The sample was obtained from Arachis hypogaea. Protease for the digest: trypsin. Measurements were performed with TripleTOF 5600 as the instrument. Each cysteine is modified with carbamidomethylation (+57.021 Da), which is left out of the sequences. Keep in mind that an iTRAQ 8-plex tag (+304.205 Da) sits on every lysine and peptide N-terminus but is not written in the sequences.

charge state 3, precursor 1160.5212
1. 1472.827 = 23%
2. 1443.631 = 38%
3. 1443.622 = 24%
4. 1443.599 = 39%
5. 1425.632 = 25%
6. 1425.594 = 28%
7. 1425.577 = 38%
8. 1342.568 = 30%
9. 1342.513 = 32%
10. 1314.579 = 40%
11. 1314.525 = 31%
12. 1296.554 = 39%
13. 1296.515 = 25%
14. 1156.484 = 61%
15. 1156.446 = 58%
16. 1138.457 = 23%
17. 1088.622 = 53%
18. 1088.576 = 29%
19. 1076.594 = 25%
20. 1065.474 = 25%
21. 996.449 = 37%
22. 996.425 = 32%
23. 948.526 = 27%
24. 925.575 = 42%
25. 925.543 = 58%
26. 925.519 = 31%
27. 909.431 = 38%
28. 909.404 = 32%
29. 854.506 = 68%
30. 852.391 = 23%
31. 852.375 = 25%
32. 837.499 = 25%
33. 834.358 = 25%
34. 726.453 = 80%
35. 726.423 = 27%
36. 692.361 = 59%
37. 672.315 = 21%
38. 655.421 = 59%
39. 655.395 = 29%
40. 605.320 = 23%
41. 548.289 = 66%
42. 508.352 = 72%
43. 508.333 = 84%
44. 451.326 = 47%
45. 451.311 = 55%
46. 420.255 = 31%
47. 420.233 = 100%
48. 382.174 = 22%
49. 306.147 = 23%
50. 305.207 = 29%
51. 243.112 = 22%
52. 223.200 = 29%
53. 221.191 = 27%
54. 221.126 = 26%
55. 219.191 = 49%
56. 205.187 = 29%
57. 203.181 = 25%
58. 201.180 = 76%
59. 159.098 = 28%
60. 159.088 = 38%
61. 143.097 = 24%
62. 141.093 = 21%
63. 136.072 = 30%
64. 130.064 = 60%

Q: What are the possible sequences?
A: DQGSCGSCWTFSTTGALEAAYAQAFGK, probability 0.99

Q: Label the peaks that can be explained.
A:
* 451.311 = y1+
* 508.333 = y2+
* 655.395 = y3+
* 726.453 = y4+
* 854.506 = y5+
* 925.543 = y6+
* 1088.622 = y7+
* 1472.827 = y11+
* 420.233 = b1+
* 548.289 = b2+
* 605.320 = b3+
* 692.361 = b4+
* 852.375 = b5+
* 909.404 = b6+
* 996.425 = b7+
* 1156.484 = b8+
* 1342.568 = b9+
* 1443.599 = b10+
* 834.358 = b5-H2O+
* 1138.457 = b8-H2O+
* 1425.577 = b10-H2O+
* 306.147 = int AAY

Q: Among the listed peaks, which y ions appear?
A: y1, y2, y3, y4, y5, y6, y7 and y11.